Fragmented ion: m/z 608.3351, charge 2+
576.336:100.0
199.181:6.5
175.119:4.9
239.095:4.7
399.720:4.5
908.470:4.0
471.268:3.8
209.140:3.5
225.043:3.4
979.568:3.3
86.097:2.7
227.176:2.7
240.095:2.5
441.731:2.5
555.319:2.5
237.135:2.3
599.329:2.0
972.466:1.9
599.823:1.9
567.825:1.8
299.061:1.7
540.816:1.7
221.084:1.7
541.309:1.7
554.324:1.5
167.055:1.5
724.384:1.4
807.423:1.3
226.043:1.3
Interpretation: LITM[+15.9949]NRPQAR
Estimated confidence: 0.90
Also possible: n/a
Modified residues: oxidation on M4
Theoretical neutral mass: 1214.6554 Da
Bond coverage: 3 of 9
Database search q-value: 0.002
Source protein: Enoyl-CoA hydratase/isomerase (FRAAL1641, Q0RQ80)
Residues: 30-39
Protein's organism: Frankia alni
Observed mass: 1214.656 Da
Fragment matches: 175.119 is y1; 471.268 is y4; 227.176 is b2; 724.384 is y6-NH3; 972.466 is y8-NH3; 199.181 is a2; 576.336 is prec-CH4SO++; 599.329 is prec-H2O++; 599.823 is prec-NH3++; 86.097 is imm(L/I)

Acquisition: The sample was sourced from Frankia alni ACN14a. The sample: strain: ACN14a. The digesting enzyme was trypsin. Measurements were performed with Q Exactive as the instrument.